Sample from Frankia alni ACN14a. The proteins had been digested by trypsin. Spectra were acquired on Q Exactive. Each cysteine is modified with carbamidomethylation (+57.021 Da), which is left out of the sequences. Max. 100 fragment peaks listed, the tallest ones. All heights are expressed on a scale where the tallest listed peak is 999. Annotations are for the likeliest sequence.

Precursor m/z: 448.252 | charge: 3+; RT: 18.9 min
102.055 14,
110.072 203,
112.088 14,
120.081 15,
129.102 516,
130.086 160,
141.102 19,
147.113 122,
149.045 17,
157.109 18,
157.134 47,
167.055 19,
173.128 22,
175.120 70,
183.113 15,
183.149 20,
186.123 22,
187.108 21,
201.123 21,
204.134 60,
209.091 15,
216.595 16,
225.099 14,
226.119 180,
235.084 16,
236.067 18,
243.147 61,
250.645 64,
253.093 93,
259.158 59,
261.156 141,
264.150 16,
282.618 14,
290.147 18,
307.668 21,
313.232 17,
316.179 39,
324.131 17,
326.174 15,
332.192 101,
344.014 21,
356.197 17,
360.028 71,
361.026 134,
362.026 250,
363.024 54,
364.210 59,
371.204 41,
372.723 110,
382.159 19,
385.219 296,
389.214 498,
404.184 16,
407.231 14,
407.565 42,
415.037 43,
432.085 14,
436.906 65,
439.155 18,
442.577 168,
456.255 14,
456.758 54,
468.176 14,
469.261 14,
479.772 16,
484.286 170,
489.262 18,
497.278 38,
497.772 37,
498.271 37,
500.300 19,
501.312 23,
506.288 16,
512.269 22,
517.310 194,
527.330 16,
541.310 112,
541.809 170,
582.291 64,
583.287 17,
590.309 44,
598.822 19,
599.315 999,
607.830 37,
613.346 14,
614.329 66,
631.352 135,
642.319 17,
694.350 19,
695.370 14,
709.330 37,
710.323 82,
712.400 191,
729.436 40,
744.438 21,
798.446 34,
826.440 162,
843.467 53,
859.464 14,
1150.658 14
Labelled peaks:
147.11 → y1 +K
204.13 → y2 +G
261.16 → y3 +G
332.19 → y4 +A
389.21 → y5 +G
517.31 → y6 +K
259.16 → y6^2
631.35 → y7 +N
316.18 → y7^2
744.44 → y8 +L
372.72 → y8^2
859.46 → y9 +D
479.77 → y10^2 +V
385.22 → b3 +RID
484.29 → b4 +V
599.32 → b5 +D
712.40 → b6 +L
826.44 → b7 +N
506.29 → b9^2 +KG
598.82 → b12^2 +AGG
129.10 → y1-H2O
130.09 → y1-NH3
186.12 → y2-H2O
187.11 → y2-NH3
243.15 → y3-H2O
250.65 → y6-NH3^2
614.33 → y7-NH3
307.67 → y7-NH3^2
364.21 → y8-NH3^2
582.29 → b5-NH3
695.37 → b6-NH3
469.26 → b8-NH3^2
497.28 → b9-H2O^2
497.77 → b9-NH3^2
590.31 → b12-NH3^2
798.45 → a7
442.58 → precursor-NH3^3
371.20 → int. NKGA
112.09 → imm(R-NH3)
498.27 → b9-NH3^2 iso1
Peptide call: RIDVDLNKGAGGK
Assignment confidence: 0.99
Modified residues: none | Calculated monoisotopic mass: 1341.7365 Da | Share of listed intensity explained: 66% | Cleavages seen: 10 of 12 | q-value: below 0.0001 | Protein: MABP domain-containing protein (FRAAL0413, Q0RTL0) | Position in protein: 116-128